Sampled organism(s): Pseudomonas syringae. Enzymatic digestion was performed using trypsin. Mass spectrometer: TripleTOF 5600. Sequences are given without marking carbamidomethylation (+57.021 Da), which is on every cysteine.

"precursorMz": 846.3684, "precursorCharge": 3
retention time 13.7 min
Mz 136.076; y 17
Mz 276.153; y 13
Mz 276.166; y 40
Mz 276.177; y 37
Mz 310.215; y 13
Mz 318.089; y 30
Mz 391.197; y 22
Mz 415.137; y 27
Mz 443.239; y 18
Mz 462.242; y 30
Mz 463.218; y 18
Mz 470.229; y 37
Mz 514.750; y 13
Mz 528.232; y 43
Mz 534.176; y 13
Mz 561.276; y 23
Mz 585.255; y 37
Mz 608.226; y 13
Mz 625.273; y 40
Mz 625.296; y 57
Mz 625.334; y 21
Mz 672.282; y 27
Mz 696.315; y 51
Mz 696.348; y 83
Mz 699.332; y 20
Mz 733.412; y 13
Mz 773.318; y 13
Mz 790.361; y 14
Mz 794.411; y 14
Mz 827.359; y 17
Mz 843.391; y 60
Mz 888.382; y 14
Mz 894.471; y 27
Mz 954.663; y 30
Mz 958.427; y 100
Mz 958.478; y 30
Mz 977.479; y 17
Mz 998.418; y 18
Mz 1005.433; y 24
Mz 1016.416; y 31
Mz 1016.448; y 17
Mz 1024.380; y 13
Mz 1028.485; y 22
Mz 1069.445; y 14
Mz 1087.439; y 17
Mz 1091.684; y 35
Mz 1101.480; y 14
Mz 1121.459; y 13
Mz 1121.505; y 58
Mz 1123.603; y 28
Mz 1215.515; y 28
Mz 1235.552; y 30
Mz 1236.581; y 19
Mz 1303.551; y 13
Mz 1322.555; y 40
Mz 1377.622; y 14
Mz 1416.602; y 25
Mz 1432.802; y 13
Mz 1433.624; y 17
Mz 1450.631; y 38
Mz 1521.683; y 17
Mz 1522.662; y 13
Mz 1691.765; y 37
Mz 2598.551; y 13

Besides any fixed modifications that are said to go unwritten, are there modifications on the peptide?
None.

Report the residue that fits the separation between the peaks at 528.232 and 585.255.
The peaks are 57.023 apart, matching glycine (G) with residue mass 57.021.

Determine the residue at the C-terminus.
R, that is, arginine.

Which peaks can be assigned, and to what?
276.166 y2 | 391.197 y3 | 625.296 y5 | 843.391 y7 | 958.427 y8 | 1121.505 y9 | 1235.552 y10 | 1322.555 y11 | 1450.631 y13 | 1521.683 y14 | 1005.433 y19^2+ | 318.089 b3 | 528.232 b5 | 585.255 b6 | 672.282 b7 | 1016.416 b10 | 1087.439 b11 | 1215.515 b13 | 1416.602 b15 | 1433.624 y13-NH3 | 1101.480 y21-H2O^2+ | 998.418 b10-H2O | 1069.445 b11-H2O | 470.229 internal PLGSD | 136.076 imm Y

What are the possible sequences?
SDDPLGSDTQAGASNYDFAYADTR (confidence 99%)

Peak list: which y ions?
y2, y3, y5, y7, y8, y9, y10, y11, y13, y14 and y19.

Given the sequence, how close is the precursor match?
The m/z calculates to 846.3615, so the error is +8.2 ppm.

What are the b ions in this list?
b3, b5, b6, b7, b10, b11, b13 and b15.